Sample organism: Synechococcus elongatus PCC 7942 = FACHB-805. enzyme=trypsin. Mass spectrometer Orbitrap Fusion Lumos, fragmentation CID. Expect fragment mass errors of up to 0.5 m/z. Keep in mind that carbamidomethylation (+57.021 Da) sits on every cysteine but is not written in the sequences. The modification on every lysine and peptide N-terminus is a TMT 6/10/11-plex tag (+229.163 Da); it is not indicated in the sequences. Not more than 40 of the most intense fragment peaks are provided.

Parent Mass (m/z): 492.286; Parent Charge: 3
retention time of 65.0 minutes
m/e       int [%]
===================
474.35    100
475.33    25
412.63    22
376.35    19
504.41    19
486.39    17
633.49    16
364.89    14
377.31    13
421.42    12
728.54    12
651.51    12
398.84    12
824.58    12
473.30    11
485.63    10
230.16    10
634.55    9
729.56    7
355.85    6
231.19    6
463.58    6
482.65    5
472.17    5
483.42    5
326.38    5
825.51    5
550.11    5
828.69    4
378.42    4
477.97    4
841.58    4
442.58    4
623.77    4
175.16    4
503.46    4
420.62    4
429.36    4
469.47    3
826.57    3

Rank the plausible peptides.
DSLPSIEQK
Confidence: probable

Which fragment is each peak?
376.35  y1
504.41  y2
633.49  y3
634.55  y3 13C
728.54  y4-H2O
824.58  b6-H2O
825.51  b6-H2O 13C

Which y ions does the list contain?
y1, y2 and y3.

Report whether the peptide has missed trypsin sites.
No.